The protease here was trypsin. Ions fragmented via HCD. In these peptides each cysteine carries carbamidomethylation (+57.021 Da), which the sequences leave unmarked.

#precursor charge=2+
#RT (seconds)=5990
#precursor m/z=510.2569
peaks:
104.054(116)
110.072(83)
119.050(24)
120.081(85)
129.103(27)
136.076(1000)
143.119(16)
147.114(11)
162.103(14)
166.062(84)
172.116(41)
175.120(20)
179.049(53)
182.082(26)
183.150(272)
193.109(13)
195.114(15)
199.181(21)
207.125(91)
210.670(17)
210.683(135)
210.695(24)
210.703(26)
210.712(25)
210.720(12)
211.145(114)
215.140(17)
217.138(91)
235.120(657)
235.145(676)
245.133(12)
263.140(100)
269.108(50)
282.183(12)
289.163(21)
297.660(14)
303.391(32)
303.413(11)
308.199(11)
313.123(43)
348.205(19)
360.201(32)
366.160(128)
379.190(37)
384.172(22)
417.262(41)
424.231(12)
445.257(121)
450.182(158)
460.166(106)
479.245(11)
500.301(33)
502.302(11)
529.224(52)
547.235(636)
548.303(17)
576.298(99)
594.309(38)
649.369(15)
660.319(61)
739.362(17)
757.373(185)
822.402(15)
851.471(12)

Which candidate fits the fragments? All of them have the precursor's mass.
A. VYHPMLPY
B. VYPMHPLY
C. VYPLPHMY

C; VYPLPHMY. Totals of matched b and y ions: 4 for A, 5 for B and 8 for C.

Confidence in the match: firm
Identified fragments: 104.054 = imm. M; 110.072 = imm. H; 136.076 = imm. Y; 182.082 = y1; 183.150 = PL-CO internal; 207.125 = PH-CO internal; 211.145 = PL internal; 235.120 = PH internal; 235.145 = a2; 263.140 = b2; 269.108 = HM internal; 308.199 = PLP internal; 313.123 = y2; 348.205 = LPH internal; 366.160 = PHM internal; 379.190 = y6²⁺; 445.257 = PLPH internal; 450.182 = y3; 479.245 = LPHM internal; 529.224 = y4-H2O; 547.235 = y4; 576.298 = PLPHM internal; 660.319 = y5; 757.373 = y6